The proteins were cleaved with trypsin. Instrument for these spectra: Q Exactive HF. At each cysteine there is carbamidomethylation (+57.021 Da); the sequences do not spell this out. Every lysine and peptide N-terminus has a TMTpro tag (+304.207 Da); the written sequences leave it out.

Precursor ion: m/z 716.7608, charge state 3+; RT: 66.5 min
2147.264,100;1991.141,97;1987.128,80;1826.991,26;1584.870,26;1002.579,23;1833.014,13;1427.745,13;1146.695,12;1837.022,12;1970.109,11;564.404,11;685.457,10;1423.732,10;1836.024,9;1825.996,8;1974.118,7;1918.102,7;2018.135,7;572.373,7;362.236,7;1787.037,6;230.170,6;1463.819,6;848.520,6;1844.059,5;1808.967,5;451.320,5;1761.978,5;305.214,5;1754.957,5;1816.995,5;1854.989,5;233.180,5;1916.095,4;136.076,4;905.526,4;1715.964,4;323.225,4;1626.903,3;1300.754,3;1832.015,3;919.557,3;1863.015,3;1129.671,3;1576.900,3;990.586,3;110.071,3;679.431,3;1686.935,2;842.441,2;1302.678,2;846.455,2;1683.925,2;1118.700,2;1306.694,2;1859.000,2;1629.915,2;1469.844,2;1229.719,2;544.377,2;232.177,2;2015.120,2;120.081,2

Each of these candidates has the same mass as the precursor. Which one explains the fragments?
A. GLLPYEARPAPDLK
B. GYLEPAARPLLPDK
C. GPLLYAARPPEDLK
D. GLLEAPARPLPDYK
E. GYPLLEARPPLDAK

Candidate C, GPLLYAARPPEDLK.

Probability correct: 99%
Assigned peaks: 136.08 imm(Y); 305.21 tag ion; 362.24 b1; 451.32 y1; 544.38 a3; 564.40 y2; 572.37 b3; 679.43 y3; 685.46 b4; 848.52 b5; 905.53 y5; 919.56 b6; 990.59 b7; 1002.58 y6; 1118.70 a8; 1129.67 b8-NH3; 1146.70 b8; 1229.72 y8; 1300.75 y9; 1463.82 y10; 1469.84 b11; 1576.90 y11; 1584.87 b12; 1787.04 y13